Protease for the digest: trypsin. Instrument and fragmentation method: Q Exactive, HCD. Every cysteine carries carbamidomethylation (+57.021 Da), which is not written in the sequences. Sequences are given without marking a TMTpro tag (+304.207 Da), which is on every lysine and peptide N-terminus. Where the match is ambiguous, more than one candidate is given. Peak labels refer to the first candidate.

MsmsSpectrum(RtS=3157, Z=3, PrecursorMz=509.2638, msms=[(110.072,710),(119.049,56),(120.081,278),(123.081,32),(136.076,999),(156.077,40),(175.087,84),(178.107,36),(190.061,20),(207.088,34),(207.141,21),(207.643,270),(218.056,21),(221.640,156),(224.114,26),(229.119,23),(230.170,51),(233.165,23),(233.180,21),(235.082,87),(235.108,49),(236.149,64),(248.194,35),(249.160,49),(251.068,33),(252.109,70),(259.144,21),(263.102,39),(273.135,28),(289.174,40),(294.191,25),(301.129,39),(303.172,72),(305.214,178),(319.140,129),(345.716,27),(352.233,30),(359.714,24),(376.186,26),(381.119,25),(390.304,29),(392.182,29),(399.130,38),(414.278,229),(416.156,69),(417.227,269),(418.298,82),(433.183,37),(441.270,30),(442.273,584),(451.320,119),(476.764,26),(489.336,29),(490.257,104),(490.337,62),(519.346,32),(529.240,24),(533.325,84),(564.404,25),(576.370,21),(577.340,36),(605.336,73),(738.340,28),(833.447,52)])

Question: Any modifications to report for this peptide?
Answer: No reportable modification.

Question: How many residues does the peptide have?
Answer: Number of residues: 9.

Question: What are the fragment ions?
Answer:
y2 +HY	319.140
y3 +N	433.183
b1 +H	442.273
b1++	221.640
b2 +Y	605.336
b2++	303.172
b3++ +L	359.714
b4 +D	833.447
b4++	417.227
y2-H2O	301.129
y3-NH3	416.156
y4-NH3	529.240
a1	414.278
a2	577.340
int. NH-CO	224.114
int. LD	229.119
int. DF-CO	235.108
int. NH	252.109
int. DF	263.102
int. LDF	376.186
int. YLD	392.182
imm(H)	110.072
imm(F)	120.081
imm(Y)	136.076
cleaved tag	305.214

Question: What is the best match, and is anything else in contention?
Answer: HYLDFINHY
Match confidence: near certain

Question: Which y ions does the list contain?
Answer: y2 and y3.